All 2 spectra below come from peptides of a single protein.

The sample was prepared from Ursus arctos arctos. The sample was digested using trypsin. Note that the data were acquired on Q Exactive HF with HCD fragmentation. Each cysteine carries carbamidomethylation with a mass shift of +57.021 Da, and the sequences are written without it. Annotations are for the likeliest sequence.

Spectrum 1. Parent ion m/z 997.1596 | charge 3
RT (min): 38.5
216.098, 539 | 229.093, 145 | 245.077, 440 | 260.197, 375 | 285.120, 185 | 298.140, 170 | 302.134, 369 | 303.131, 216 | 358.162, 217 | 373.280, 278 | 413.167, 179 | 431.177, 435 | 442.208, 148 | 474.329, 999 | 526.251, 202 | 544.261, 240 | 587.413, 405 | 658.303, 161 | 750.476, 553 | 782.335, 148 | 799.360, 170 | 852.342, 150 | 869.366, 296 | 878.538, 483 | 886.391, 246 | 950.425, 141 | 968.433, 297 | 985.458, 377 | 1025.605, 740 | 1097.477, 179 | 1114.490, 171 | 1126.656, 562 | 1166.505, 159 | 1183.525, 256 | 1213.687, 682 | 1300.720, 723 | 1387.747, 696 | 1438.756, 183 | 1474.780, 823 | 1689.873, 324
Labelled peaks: 260.197: y2, 373.280: y3, 474.329: y4, 587.413: y5, 750.476: y6, 878.538: y7, 1025.605: y8, 1126.656: y9, 1213.687: y10, 1300.720: y11, 1387.747: y12, 1474.780: y13, 1689.873: y15, 302.134: b3, 431.177: b4, 544.261: b5, 658.303: b6, 886.391: b8, 985.458: b9, 413.167: b4-H2O, 526.251: b5-H2O, 869.366: b8-NH3, 968.433: b9-NH3, 1097.477: b10-NH3, 1183.525: b11-H2O, 216.098: internal-SQ, 229.093: internal-NN, 245.077: internal-DE, 285.120: internal-SQS-H2O, 303.131: internal-SQS, 358.162: internal-DEL, 442.208: internal-NNNV
Match: SVDELNNNVESVSQSSSSTFQYITLLK [high]

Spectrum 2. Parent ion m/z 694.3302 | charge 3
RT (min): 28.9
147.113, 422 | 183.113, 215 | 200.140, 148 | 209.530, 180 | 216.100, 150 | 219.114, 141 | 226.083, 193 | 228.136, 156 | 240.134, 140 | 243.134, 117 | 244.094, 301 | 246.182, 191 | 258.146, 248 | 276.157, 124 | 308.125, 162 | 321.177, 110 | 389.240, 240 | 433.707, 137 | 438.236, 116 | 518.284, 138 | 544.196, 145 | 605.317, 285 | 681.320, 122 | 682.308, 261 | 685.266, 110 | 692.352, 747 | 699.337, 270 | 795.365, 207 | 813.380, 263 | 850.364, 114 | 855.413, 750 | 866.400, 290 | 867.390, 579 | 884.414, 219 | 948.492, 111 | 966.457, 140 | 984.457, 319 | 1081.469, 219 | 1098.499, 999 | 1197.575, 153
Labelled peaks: 147.113: y1, 276.157: y2, 389.240: y3, 518.284: y4, 605.317: y5, 692.352: y6, 855.413: y7, 984.457: y8, 1098.499: y9, 1197.575: y10, 228.136: b2, 699.337: b6, 813.380: b7, 884.414: b8, 258.146: y2-H2O, 1081.469: y9-NH3, 438.236: b4-H2O, 681.320: b6-H2O, 682.308: b6-NH3, 795.365: b7-H2O, 866.400: b8-H2O, 867.390: b8-NH3, 966.457: b9-NH3, 200.140: a2, 216.100: internal-NE-CO, 226.083: internal-NE-H2O, 243.134: internal-EL, 244.094: internal-NE
Match: QVIDNENAVNEYSSELEK [high]

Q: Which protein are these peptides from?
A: Fibrinogen beta chain (FGB, A0A8M1FDK5, Ursus maritimus).

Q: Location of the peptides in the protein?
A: SVDELNNNVESVSQSSSSTFQYITLLK (207-233), QVIDNENAVNEYSSELEK (242-259).

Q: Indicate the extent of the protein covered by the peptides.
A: 8% of the sequence (45 out of 572 residues).